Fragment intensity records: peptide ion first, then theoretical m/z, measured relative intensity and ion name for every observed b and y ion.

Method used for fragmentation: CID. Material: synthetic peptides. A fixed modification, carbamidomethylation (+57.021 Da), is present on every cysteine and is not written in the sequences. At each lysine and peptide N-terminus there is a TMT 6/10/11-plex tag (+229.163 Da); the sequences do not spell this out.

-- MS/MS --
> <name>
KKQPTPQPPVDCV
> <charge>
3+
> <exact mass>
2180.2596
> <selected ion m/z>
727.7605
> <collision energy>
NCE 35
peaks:
278.117   1 y2
536.876   4 b3²⁺
587.428   1 b1
589.265   2 y5
635.926   29 b5²⁺
684.453   2 b6²⁺
686.318   32 y6
748.482   100 b7²⁺
797.008   2 b8²⁺
895.069   23 b10²⁺
911.429   3 y8
944.686   1 b2
952.582   20 b11²⁺
1012.477   2 y9
1032.598   2 b12²⁺

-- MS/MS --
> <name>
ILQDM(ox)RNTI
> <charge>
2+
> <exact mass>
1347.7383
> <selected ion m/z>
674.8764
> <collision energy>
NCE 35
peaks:
343.254   5 b1
456.338   5 b2
558.805   5 b7²⁺
609.329   10 b8²⁺
650.329   57 y5
699.424   100 b4
1006.499   5 y8

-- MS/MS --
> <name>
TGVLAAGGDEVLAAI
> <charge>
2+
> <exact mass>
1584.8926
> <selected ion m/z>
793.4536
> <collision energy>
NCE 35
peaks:
387.260   6 y4
487.308   6 b3
600.392   100 b4
671.429   44 b5
742.466   11 b6
971.536   6 b9
1100.578   6 b10
1199.647   22 b11
1312.731   11 b12

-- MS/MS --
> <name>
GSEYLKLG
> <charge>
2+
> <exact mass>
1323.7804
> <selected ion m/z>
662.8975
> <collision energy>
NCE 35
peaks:
287.192   3 b1
374.224   5 b2
476.289   1 y6²⁺
503.266   25 b3
546.381   18 y3
568.839   100 b6²⁺
625.381   36 b7²⁺
666.330   7 b4
779.414   15 b5
822.529   23 y5
951.571   6 y6
1038.603   6 y7

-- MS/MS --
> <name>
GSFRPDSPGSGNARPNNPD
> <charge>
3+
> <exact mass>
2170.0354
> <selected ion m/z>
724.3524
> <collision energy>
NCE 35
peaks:
231.098   3 y2
339.200   9 b4²⁺
374.224   3 b2
387.727   1 b5²⁺
445.240   100 b6²⁺
488.756   15 b7²⁺
521.292   6 b3
537.282   1 b8²⁺
556.236   5 y5
565.793   3 b9²⁺
598.276   3 y12²⁺
609.309   8 b10²⁺
637.820   6 b11²⁺
641.792   6 y13²⁺
677.393   2 b4
694.841   6 b12²⁺
699.306   2 y14²⁺
712.337   7 y6
730.360   3 b13²⁺
747.832   1 y15²⁺
783.374   3 y7
808.411   10 b14²⁺
889.473   7 b6
897.417   3 y8
899.417   1 y17²⁺
913.958   4 b16²⁺
954.439   5 y9
970.980   8 b17²⁺
976.505   2 b7
1041.471   2 y10
1098.492   5 y11
1195.545   12 y12
1282.577   33 y13
1494.657   2 y15

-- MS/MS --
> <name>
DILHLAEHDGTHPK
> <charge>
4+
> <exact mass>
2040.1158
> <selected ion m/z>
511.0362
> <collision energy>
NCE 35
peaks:
237.168   18 y2²⁺
305.697   10 y3²⁺
340.852   15 y7³⁺
345.197   12 b1
354.716   58 b4²⁺
356.221   1 y4²⁺
376.276   18 y1
384.732   37 y5²⁺
407.546   3 y9³⁺
411.258   21 b5²⁺
442.245   5 y6²⁺
444.237   2 b10³⁺
445.240   23 y10³⁺
446.776   18 b6²⁺
458.281   6 b2
473.328   100 y2
490.927   12 y11³⁺
523.605   13 b12³⁺
528.621   2 y12³⁺
566.316   16 y13³⁺
571.365   47 b3
575.296   17 y8²⁺
579.827   8 b8²⁺
610.815   92 y9²⁺
637.341   87 b9²⁺
665.851   6 b10²⁺
667.357   45 y10²⁺
708.424   23 b4
711.435   1 y4
716.375   8 b11²⁺
735.886   4 y11²⁺
768.457   6 y5
784.905   16 b12²⁺
821.508   3 b5
833.431   1 b13²⁺
883.484   1 y6
892.545   3 b6
1021.588   3 b7

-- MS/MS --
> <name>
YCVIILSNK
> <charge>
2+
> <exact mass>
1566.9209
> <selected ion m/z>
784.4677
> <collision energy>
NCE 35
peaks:
376.276   21 y1
393.234   30 b1
490.319   25 y2
553.264   68 b2
577.351   93 y3
652.333   85 b3
690.435   100 y4
765.417   92 b4
803.519   84 y5
878.501   100 b5
916.603   82 y6
991.585   64 b6
1015.671   32 y7
1078.617   19 b7
1175.702   51 y8
1192.660   7 b8

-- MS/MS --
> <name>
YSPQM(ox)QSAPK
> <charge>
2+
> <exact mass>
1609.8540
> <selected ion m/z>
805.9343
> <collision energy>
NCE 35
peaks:
376.276   9 y1
393.234   24 b1
453.749   2 y6²⁺
473.328   100 y2
480.266   39 b2
544.366   14 y3
566.305   7 y8²⁺
577.318   2 b3
609.821   9 y9²⁺
631.398   17 y4
705.377   11 b4
759.456   11 y5
852.412   5 b5
906.492   6 y6
980.471   6 b6
1034.550   2 y7
1067.503   25 b7
1131.603   31 y8
1138.540   51 b8
1218.635   25 y9

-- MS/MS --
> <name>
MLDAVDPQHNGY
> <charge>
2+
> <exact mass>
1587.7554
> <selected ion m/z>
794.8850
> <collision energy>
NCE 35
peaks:
361.211   2 b1
474.295   2 b2
490.204   10 y4
589.322   15 b3
618.816   10 b9²⁺
660.359   4 b4
675.837   24 b10²⁺
704.348   12 b11²⁺
715.316   57 y6
759.427   10 b5
830.343   4 y7
874.454   100 b6
1000.448   7 y9
1099.566   17 b8
1236.624   2 b9

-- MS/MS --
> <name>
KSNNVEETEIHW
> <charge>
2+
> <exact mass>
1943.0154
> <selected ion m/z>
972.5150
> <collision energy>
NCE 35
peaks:
342.156   13 y2
455.240   4 y3
565.832   4 b6²⁺
587.428   4 b1
630.353   11 b7²⁺
674.460   1 b2
680.877   12 b8²⁺
685.330   4 y5
745.399   84 b9²⁺
788.503   12 b3
801.941   65 b10²⁺
814.373   5 y6
870.470   100 b11²⁺
902.546   5 b4
943.416   3 y7
1001.614   6 b5
1130.657   12 b6
1156.527   1 y9
1259.700   13 b7
1357.602   3 y11
1360.747   5 b8
1489.790   24 b9
1602.874   44 b10

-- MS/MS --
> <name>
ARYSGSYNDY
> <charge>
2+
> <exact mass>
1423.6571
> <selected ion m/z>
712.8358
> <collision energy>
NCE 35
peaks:
564.785   10 b8²⁺
574.214   4 y4
622.299   100 b9²⁺
1014.521   2 b7
1128.564   2 b8